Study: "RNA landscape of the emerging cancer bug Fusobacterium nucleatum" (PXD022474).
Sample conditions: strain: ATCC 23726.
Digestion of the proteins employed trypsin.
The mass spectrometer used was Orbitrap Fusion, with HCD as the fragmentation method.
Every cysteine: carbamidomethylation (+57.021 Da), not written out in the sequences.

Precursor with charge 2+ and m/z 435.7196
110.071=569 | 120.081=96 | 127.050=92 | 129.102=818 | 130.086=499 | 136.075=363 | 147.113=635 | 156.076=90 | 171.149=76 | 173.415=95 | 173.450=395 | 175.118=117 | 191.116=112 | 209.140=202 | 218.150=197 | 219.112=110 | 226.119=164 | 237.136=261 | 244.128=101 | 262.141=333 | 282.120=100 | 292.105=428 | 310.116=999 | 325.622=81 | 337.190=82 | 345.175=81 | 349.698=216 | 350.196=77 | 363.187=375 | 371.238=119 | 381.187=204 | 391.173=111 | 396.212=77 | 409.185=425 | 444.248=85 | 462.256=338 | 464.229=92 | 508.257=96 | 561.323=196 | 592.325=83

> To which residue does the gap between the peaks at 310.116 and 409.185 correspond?
The gap is 99.069, which matches valine (V), residue mass 99.068.

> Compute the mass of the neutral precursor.
Evaluating 2 × (m/z − 1.00728) gives 869.425 Da.

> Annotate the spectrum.
147.113 y1, 262.141 y2, 363.187 y3, 462.256 y4, 561.323 y5, 349.698 y6++, 310.116 b3, 409.185 b4, 508.257 b5, 129.102 y1-H2O, 130.086 y1-NH3, 244.128 y2-H2O, 345.175 y3-H2O, 444.248 y4-H2O, 292.105 b3-H2O, 391.173 b4-H2O, 282.120 a3, 381.187 a4, 209.140 internal HV-CO, 237.136 internal HV, 110.071 Imm-H

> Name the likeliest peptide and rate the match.
GDHVVTDK 99%

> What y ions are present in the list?
y1, y2, y3, y4, y5 and y6.

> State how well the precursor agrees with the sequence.
m/z (calc) = 435.7194; error = +0.4 ppm.

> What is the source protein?
L-methionine gamma-lyase (FN1419, Q8RDT4), residues 101 to 108.